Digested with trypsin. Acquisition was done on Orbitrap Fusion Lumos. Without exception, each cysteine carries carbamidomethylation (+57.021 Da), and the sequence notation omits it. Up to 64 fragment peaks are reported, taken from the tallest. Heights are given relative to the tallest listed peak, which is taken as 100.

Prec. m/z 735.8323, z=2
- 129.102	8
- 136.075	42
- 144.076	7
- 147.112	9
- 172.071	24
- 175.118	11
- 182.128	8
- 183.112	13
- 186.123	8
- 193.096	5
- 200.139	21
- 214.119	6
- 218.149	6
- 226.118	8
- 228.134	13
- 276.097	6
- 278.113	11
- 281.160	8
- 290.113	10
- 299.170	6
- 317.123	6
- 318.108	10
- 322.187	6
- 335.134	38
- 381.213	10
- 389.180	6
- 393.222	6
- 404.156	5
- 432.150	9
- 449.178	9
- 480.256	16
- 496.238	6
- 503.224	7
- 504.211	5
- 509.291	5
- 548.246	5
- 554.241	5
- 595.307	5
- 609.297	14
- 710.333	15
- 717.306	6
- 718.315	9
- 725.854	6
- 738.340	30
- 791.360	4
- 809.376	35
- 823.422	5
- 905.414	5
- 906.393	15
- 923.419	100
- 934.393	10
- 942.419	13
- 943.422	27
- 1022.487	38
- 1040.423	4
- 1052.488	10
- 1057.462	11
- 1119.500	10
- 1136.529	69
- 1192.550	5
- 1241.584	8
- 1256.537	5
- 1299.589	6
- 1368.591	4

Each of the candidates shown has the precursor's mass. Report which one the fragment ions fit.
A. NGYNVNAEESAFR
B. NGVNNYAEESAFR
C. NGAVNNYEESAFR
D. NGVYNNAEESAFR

Best fit: A

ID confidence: 99%
Peaks accounted for:
| m/z | ion |
|---|---|
| 923.419 | y8 |
| 1136.529 | y10 |
| 136.075 | Imm-Y |
| 335.134 | b3 |
| 1022.487 | y9 |
| 809.376 | y7 |
| 738.340 | y6 |
| 172.071 | b2 |
| 480.256 | y4 |
| 906.393 | y8-NH3 |
| 609.297 | y5 |
| 278.113 | internal-YN |
| 175.118 | y1 |
| 318.108 | b3-NH3 |
| 1119.500 | y10-NH3 |
| 449.178 | b4 |
| 432.150 | b4-NH3 |
| 144.076 | a2 |
| 393.222 | y3 |
| 317.123 | b3-H2O |
| 1299.589 | y11 |
| 322.187 | y2 |
| 905.414 | y8-H2O |
| 548.246 | b5 |
| 791.360 | y7-H2O |
Likely co-fragmented peptide: GGVGM(+15.99)DNIDVDYAK (2+), giving y1 147.112, b3 214.119, y2 218.149, y3 381.213, y4 496.238, y5 595.307, y6 710.333, y7 823.422, y9 1052.488, y11 1256.537